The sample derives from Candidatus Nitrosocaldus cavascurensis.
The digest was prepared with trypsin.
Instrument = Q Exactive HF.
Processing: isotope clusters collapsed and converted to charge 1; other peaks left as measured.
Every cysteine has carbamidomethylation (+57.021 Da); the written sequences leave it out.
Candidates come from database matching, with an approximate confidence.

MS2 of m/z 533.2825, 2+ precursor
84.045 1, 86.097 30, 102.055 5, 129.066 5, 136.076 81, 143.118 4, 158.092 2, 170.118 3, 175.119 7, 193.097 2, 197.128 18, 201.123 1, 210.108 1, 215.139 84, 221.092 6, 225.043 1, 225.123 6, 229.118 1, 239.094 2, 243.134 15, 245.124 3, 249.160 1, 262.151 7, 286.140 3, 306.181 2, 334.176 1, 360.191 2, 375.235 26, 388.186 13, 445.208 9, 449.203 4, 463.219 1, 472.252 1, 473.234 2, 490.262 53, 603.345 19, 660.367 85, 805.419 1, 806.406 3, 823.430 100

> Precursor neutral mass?
Computed: 1064.550 Da. Method: (m/z − 1.00728) × 2.

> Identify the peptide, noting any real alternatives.
  EIYGIDLSR (high, 99%)

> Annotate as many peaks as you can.
84.045: imm(E-H2O); 86.097: imm(L/I); 102.055: a1; 136.076: imm(Y); 158.092: y1-NH3; 175.119: y1; 193.097: int(YG-CO); 201.123: int(LS); 215.139: a2; 221.092: int(YG); 225.123: b2-H2O; 229.118: int(ID); 243.134: b2; 245.124: y2-NH3; 262.151: y2; 286.140: int(GID); 334.176: int(IYG); 375.235: y3; 388.186: b3-H2O; 445.208: b4-H2O; 449.203: int(YGID); 463.219: b4; 472.252: y4-H2O; 473.234: y4-NH3; 490.262: y4; 603.345: y5; 660.367: y6; 805.419: y7-H2O; 806.406: y7-NH3; 823.430: y7

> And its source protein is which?
Uncharacterized protein (NCAV_0173, A0A2K5AP04), residues 69 to 77.